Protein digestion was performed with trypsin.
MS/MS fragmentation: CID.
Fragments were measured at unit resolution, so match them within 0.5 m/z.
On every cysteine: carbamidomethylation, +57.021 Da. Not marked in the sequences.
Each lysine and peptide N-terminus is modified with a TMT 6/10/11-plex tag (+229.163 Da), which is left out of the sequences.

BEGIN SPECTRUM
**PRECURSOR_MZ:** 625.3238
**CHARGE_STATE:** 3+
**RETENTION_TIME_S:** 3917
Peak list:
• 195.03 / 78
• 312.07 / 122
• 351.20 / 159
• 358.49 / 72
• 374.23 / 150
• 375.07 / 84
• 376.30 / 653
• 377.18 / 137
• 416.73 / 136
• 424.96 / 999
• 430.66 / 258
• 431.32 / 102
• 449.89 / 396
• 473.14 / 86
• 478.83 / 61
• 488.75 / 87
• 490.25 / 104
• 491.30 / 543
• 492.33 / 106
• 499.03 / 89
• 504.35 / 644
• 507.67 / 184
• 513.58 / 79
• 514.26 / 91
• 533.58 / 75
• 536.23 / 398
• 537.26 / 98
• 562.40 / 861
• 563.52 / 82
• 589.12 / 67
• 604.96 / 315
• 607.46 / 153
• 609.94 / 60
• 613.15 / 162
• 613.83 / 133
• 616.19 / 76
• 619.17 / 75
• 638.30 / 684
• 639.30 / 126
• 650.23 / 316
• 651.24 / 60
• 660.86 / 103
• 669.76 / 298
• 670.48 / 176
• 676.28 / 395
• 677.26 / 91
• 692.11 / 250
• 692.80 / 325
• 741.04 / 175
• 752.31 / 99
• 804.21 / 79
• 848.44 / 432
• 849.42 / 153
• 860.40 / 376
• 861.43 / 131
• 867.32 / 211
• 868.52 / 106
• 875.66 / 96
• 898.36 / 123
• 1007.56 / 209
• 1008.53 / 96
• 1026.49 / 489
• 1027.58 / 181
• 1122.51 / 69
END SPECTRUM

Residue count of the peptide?
It contains 11 residues.

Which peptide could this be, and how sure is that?
#1 FLCPLFDESCK [secure]

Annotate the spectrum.
312.07 is y3^2 | 376.30 is y1 | 430.66 is b5^2 | 490.25 is b2 | 504.35 is b6^2 | 507.67 is y6^2 | 536.23 is y2 | 537.26 is y2 13C | 613.15 is y8^2 | 619.17 is parent-H2O^3 | 650.23 is b3 | 651.24 is b3 13C | 660.86 is b9-H2O^2 | 669.76 is b9^2 | 692.80 is y9^2 | 752.31 is y4 | 860.40 is b5 | 861.43 is b5 13C | 867.32 is y5 | 868.52 is y5 13C | 1007.56 is b6 | 1008.53 is b6 13C | 1122.51 is b7

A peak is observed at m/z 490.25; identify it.
The ion at m/z 490.25 is b2, corresponding to the first 2 residues (FL), charge 1+.

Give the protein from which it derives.
Insulin-degrading enzyme (IDE, P14735), residues 169 to 179.

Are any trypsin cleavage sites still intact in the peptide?
No missed cleavages.